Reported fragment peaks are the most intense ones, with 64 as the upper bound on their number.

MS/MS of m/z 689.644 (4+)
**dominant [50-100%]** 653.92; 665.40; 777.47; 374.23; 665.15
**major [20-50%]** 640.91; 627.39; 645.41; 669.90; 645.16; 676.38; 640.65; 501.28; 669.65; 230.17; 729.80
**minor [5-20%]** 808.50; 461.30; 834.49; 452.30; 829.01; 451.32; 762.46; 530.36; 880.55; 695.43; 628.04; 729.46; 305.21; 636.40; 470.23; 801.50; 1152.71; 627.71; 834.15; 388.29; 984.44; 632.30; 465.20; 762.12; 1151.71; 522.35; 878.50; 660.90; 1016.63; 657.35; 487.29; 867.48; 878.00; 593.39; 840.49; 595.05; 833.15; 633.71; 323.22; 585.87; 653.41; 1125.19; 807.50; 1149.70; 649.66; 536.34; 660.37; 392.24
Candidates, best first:
- [TMTpro]-S[Phospho]PK[TMTpro]PAVT[Phospho]PK[TMTpro]PSAAK[TMTpro] (prob. 0.98)
Elemental formula: C94[13C]28H209N21[15N]8O36P2
Calculated monoisotopic mass: 2754.5592 Da
Matched intensity: 46%
Cleavages seen: 7 of 13
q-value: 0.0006
Interpreted peaks: 653.92 -> y7^2; 665.40 -> precursor-H3PO4^4 13C; 777.47 -> y5; 665.15 -> precursor-H3PO4^4; 645.41 -> y7-NH3^2; 676.38 -> b7-H3PO4^2; 501.28 -> b3^2; 452.30 -> b3-H3PO4^2; 829.01 -> y11-H3PO4^2; 451.32 -> y1; 762.46 -> y13^3 13C; 695.43 -> y8-H3PO4^2; 305.21 -> tag ion; 762.12 -> y13^3; 522.35 -> y2; 878.50 -> y11^2 13C; 878.00 -> y11^2; 593.39 -> y3; 585.87 -> b6-H3PO4^2; 536.34 -> b5-H3PO4^2; 660.37 -> b9^3

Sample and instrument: Phosphoproteomics runs (pSer/pThr/pTyr) of TMT-labelled multiplexed samples, acquired in several TMT batches, each fractionated before LC-MS. Sample conditions: fraction: 6. Digest: trypsin. Fragmentation mode: HCD.